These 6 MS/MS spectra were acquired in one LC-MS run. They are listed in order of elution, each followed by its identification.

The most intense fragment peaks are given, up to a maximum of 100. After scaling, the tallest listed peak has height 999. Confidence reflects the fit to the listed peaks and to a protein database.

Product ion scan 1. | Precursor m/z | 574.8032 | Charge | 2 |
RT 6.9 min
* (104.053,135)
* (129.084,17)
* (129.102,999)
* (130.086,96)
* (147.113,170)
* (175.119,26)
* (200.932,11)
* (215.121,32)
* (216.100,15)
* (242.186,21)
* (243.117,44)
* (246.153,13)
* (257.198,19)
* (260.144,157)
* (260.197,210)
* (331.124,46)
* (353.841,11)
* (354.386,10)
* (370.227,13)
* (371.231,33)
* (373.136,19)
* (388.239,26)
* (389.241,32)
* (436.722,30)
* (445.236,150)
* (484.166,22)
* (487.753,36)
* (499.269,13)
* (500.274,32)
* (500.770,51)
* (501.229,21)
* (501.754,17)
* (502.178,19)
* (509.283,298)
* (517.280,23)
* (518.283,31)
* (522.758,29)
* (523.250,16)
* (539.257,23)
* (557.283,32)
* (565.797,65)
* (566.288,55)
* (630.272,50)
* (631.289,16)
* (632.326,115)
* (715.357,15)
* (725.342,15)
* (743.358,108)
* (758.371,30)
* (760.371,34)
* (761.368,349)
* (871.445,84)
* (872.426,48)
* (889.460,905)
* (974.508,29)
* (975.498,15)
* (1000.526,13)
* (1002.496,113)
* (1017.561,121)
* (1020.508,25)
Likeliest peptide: MKKENEELK (99%)
Molecular formula: C48H85N13O17S | Taxon: Akkermansia muciniphila | Observed mass: 1147.592 Da
Explained peaks: 129.102 (y1-H2O), 889.460 (y7), 761.368 (y6), 509.283 (y8 2+), 260.197 (y2), 147.113 (y1), 260.144 (b2), 445.236 (y7 2+), 104.053 (immonium M), 1017.561 (y8), 632.326 (y5), 1002.496 (b8), 743.358 (y6-H2O), 130.086 (y1-NH3), 871.445 (y7-H2O), 565.797 (precursor-H2O 2+), 566.288 (precursor-NH3 2+), 500.770 (y8-NH3 2+), 243.117 (b2-NH3), 760.371 (b6), 371.231 (y3-H2O), 389.241 (y3), 500.274 (y4-H2O), 518.283 (y4), 436.722 (y7-NH3 2+), 388.239 (b3), 517.280 (b4), 242.186 (y2-H2O), 501.229 (internal KENE), 257.198 (internal KK), 373.136 (internal ENE), 502.178 (internal ENEE), 501.754 (b8 2+), 499.269 (b4-H2O), 1000.526 (y8-NH3), 370.227 (b3-H2O)

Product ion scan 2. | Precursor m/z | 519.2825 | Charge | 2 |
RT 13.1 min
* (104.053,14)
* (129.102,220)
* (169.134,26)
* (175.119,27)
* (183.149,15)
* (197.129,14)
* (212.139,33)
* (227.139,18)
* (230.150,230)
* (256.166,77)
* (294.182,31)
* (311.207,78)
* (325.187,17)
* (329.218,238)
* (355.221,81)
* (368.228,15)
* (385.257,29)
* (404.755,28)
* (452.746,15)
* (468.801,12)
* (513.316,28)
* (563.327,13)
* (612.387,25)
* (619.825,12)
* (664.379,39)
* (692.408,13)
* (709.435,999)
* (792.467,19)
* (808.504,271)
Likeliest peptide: MNKTQFIR (90%)
Molecular formula: C45H76N14O12S | Taxon: Akkermansia muciniphila | Observed mass: 1036.550 Da
Explained peaks: 664.379 (y5), 175.119 (y1), 792.467 (y6), 104.053 (immonium M), 563.327 (y4)
Another precursor seems to contribute: TKVPVQPLR/2 at m/z 519.33, with 230.150 (b2), 329.218 (b3), 385.257 (y3), 513.316 (y4), 709.435 (y6), 808.504 (y7)

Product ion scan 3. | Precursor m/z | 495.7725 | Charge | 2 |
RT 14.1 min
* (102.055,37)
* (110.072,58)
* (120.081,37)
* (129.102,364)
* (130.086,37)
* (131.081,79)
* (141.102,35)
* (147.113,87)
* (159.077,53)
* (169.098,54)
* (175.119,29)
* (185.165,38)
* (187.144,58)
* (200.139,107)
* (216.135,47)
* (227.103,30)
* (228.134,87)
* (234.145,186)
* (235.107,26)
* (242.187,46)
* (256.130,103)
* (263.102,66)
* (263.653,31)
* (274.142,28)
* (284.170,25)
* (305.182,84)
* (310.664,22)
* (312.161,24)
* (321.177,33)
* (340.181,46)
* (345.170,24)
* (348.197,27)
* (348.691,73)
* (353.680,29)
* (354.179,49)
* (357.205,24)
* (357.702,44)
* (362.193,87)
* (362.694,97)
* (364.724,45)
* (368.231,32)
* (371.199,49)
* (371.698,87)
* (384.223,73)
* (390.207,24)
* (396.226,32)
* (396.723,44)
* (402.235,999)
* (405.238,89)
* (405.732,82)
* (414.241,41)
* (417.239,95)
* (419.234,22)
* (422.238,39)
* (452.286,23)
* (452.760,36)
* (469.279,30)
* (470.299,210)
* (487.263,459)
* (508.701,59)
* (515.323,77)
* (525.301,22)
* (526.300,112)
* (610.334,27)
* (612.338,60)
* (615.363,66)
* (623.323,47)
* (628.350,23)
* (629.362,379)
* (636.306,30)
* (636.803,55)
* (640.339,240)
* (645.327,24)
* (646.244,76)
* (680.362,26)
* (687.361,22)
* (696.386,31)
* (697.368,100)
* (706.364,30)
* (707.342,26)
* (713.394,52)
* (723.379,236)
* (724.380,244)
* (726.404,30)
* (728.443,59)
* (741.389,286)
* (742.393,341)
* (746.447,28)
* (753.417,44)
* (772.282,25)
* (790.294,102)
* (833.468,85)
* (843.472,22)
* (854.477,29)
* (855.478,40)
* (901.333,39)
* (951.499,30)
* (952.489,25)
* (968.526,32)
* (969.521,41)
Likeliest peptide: FDLKPSQR (90%)
Molecular formula: C44H71N13O13 | Taxon: Akkermansia muciniphila | Observed mass: 989.530 Da
Explained peaks: 487.263 (y4), 615.363 (y5), 263.102 (b2), 728.443 (y6), 364.724 (y6 2+), 422.238 (y7 2+), 120.081 (immonium F), 175.119 (y1), 348.197 (a3), 235.107 (a2), 390.207 (y3), 843.472 (y7)

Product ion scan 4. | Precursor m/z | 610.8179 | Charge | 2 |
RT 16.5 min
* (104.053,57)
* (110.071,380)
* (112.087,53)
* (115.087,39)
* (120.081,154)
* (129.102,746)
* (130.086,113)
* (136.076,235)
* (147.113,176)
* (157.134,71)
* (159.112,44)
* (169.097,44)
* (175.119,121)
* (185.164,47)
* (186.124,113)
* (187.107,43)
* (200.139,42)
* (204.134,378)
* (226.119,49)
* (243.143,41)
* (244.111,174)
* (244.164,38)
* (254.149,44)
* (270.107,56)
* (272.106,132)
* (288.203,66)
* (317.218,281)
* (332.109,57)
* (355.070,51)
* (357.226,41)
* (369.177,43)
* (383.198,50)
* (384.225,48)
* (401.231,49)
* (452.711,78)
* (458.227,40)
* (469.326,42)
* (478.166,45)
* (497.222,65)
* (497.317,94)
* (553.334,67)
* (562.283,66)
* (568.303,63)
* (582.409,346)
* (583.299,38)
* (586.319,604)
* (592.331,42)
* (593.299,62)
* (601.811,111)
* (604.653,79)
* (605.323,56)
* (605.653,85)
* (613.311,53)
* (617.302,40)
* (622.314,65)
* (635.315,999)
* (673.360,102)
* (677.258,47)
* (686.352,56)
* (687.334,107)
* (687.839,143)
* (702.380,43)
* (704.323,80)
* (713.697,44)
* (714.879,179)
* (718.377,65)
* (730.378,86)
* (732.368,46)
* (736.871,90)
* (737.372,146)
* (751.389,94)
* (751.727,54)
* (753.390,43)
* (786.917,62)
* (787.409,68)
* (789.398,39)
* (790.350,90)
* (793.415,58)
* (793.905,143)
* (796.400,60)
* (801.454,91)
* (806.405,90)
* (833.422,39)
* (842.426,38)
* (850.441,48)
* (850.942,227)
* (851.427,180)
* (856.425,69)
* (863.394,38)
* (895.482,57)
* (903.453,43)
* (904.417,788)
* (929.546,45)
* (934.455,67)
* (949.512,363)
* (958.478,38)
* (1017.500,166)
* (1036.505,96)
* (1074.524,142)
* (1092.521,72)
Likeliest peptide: LSRYDPGDLGK (99%)
Molecular formula: C53H85N15O18 | Taxon: Akkermansia muciniphila | Observed mass: 1219.621 Da
Explained peaks: 635.315 (b5), 904.417 (b8), 129.102 (y1-H2O), 586.319 (y6), 204.134 (y2), 317.218 (y3), 136.076 (immonium Y), 147.113 (y1), 1017.500 (b9), 1074.524 (b10), 186.124 (y2-H2O), 130.086 (y1-NH3), 601.811 (precursor-H2O 2+), 452.711 (b8 2+), 568.303 (y6-H2O), 270.107 (internal DPG), 112.087 (immonium R-NH3), 732.368 (b6), 187.107 (y2-NH3), 357.226 (b3), 617.302 (b5-H2O)

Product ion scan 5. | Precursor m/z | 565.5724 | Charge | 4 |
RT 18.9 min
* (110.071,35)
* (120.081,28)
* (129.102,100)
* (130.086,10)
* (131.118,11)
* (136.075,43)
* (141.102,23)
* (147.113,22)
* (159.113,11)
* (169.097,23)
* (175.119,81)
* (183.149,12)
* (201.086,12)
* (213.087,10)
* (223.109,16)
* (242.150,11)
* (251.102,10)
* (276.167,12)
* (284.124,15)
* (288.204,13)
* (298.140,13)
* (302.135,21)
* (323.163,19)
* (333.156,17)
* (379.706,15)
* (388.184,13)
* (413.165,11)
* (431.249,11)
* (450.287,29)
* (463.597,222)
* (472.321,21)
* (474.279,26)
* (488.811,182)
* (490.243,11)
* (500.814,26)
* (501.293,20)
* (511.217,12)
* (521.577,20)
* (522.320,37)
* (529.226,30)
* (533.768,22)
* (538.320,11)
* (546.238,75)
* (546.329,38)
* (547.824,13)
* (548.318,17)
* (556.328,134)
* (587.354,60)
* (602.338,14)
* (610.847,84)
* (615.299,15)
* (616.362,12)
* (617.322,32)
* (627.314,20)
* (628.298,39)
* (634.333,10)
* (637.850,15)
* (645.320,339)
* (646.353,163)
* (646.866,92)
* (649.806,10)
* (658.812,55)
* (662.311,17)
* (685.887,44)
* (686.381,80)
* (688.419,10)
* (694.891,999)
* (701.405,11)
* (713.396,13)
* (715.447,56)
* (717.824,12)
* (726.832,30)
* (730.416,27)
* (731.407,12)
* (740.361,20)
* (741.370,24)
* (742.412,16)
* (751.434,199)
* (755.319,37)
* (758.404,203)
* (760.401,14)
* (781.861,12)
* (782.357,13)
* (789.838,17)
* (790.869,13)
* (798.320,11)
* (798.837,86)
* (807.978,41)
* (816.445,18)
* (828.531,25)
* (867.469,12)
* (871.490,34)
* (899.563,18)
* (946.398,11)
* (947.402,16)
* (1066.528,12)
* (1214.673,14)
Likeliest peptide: KESSNVILPAEDGKLRPHLR (99%)
Molecular formula: C98H167N31O30 | Taxon: Akkermansia muciniphila | Observed mass: 2258.260 Da
Explained peaks: 694.891 (y12 2+), 645.320 (b6), 463.597 (y12 3+), 758.404 (b7), 751.434 (y13 2+), 488.811 (y8 2+), 610.847 (y10 2+), 175.119 (y1), 686.381 (y12-NH3 2+), 685.887 (y12-H2O 2+), 807.978 (y14 2+), 628.298 (b6-NH3), 546.329 (y9 2+), 522.320 (y4), 110.071 (immonium H), 871.490 (b8), 617.322 (a6), 529.226 (b5-NH3), 141.102 (internal PA-CO), 169.097 (internal PA), 501.293 (y13 3+), 627.314 (b6-H2O), 323.163 (b6 2+), 637.850 (y11-NH3 2+), 379.706 (b7 2+), 602.338 (y10-NH3 2+), 298.140 (internal PAE), 388.184 (internal SSNV), 288.204 (y2), 201.086 (internal AE), 431.249 (y11 3+), 413.165 (internal PAED)

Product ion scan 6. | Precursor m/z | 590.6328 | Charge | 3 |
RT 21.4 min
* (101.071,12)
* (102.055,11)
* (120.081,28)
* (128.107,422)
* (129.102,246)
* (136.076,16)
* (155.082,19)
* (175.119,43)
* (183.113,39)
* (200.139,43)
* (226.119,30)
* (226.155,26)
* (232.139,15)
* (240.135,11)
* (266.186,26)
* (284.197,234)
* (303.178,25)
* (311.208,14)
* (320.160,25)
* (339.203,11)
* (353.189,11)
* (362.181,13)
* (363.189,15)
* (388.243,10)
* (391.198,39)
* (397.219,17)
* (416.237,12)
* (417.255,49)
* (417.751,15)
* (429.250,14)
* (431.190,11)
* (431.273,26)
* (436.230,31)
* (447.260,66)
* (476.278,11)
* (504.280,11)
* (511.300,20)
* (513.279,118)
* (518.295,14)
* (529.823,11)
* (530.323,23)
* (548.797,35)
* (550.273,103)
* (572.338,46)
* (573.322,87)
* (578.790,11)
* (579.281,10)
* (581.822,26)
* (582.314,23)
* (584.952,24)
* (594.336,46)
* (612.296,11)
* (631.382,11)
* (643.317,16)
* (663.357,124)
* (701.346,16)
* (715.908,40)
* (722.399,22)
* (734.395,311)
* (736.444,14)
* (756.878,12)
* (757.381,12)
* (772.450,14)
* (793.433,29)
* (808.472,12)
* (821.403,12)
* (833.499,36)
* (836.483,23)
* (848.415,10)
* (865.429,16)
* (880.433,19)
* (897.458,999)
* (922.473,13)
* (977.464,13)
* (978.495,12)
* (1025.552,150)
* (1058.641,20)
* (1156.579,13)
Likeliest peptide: KENLESFEAQYKAGR (90%)
Molecular formula: C77H120N22O26 | Taxon: Akkermansia muciniphila | Observed mass: 1768.877 Da
Explained peaks: 594.336 (y5), 175.119 (y1), 793.433 (y7), 120.081 (immonium F), 431.273 (y4), 303.178 (y3), 584.952 (precursor-NH3 3+), 722.399 (y6), 397.219 (y7 2+), 643.317 (y11 2+), 701.346 (b6), 136.076 (immonium Y), 232.139 (y2), 922.473 (y8), 977.464 (b8), 1156.579 (y10), 101.071 (immonium Q), 757.381 (y13 2+ iso1), 756.878 (y13 2+), 821.403 (y14 2+), 353.189 (y6-NH3 2+), 578.790 (y10 2+), 102.055 (immonium E), 240.135 (b2-H2O), 848.415 (b7)

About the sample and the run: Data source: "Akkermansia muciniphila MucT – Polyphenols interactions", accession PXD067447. Derived from Akkermansia muciniphila ATCC BAA-835. Recorded for this sample: strain: MucT (ATCC BAA-835); material: cells; medium: basal medium; treatment: vehicle control; time: 12 h. The enzyme used for digestion was trypsin. Mass spectrometer Orbitrap Exploris 480, fragmentation HCD.